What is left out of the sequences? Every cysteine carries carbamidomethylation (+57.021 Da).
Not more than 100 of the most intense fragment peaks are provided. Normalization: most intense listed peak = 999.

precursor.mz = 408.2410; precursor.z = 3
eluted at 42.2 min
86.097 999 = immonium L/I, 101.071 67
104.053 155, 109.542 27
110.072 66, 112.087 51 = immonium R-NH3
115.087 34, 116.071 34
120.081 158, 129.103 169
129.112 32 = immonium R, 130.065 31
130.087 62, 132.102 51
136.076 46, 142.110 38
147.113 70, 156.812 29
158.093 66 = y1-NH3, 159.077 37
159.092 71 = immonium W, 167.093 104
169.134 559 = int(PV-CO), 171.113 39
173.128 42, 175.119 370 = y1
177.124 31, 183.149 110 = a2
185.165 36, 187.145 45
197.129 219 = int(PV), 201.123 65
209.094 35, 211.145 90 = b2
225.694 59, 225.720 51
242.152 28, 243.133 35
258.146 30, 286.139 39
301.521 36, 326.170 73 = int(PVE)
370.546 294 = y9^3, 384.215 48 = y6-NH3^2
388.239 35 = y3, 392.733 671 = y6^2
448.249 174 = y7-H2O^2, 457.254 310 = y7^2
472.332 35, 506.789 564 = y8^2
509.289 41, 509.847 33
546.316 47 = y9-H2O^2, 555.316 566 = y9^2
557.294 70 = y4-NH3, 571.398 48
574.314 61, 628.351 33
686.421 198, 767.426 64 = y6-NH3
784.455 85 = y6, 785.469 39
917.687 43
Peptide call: IPVEPLWGRR (confidence 99%)
Modifications: none
Precursor mass error: +2.4 ppm
Intensity explained: 71%
Cleavages seen: 6 of 9
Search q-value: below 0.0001
From protein: Acyl-CoA thioesterase II (OGH68_04575, A0ABY6I4K4)
Position in protein: 216-225
Species: Streptomyces peucetius
Neutral mass: 1221.701 Da
Residues whose order the peaks leave open: P5-W7, G8-R9

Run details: The sample originates from Streptomyces peucetius subsp. caesius. Proteins were proteolysed with trypsin. Fragmentation: HCD; instrument: Q Exactive HF.